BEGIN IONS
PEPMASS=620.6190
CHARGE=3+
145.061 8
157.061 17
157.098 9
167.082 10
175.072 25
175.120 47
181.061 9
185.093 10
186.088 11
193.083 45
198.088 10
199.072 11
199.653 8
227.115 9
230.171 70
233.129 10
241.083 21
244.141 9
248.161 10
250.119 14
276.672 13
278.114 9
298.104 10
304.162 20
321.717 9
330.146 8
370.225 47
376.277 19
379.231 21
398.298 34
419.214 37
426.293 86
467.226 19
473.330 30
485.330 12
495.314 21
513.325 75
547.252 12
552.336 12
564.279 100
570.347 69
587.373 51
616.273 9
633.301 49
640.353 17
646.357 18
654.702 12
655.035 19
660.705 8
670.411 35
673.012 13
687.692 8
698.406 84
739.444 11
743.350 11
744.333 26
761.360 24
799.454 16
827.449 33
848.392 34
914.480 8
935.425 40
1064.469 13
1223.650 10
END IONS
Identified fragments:
175.120: y1
304.162: y2
467.226: y3
564.279: y4
426.293: b2
513.325: b3
570.347: b4
698.406: b5
827.449: b6
914.480: b7
547.252: y4-NH3
633.301: y5-H3PO4
761.360: y6-H3PO4
848.392: y7-H3PO4
935.425: y8-H3PO4
1064.469: y9-H3PO4
495.314: b3-H2O
552.336: b4-H2O
398.298: a2
485.330: a3
670.411: a5
799.454: a6
145.061: int SG
157.061: int SS-H2O
175.072: int SS
186.088: int GQ
230.171: tag ion
Proposed sequence: (+229.16)-PVSGQESSQS(+79.97)PYER
How sure: secure
Modifications: a TMT 6/10/11-plex tag on the N-terminus and phosphorylation on S10; Matched intensity: 62%; Protein: Protein transport protein Sec31A (Sec31a, Q3UPL0); Order taken from the database: P1-V2, S8-S10

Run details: The specimen is from Mus musculus.